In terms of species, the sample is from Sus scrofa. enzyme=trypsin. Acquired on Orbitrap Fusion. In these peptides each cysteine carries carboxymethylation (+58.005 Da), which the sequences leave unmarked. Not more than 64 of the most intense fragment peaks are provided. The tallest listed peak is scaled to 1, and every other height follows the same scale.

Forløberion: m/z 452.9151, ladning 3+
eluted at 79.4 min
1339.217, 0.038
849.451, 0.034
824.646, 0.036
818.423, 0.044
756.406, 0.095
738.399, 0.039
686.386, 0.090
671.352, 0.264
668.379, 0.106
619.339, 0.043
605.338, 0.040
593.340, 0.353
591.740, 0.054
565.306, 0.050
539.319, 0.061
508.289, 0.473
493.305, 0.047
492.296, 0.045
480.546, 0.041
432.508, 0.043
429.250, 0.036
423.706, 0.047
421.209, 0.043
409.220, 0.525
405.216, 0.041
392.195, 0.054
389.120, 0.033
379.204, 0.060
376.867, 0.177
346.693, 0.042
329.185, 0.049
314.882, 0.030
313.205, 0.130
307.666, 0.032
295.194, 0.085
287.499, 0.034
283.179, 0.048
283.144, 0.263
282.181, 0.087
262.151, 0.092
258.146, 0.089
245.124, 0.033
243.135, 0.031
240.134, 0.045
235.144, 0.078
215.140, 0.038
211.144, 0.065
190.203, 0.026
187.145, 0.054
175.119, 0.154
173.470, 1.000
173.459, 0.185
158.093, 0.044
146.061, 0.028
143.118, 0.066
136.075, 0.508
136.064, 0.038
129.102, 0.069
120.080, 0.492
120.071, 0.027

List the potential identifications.
EKPLAFYVFSR (prob. 0.98)

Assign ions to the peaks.
- y1, 175.119
- y2, 262.151
- y3, 409.220
- y4, 508.289
- y5, 671.352
- y6, 818.423
- b2, 258.146
- b5, 539.319
- b6, 686.386
- b7, 849.451
- y1-NH3, 158.093
- y2-NH3, 245.124
- y3-NH3, 392.195
- y10-H2O++, 605.338
- b2-H2O, 240.134
- b6-H2O, 668.379
- internal PL, 211.144
- internal PLA, 282.181
- internal PLAF, 429.250
- immonium F, 120.080
- immonium Y, 136.075

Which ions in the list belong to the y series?
y1, y2, y3, y4, y5 and y6.

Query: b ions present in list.
b2, b5, b6 and b7.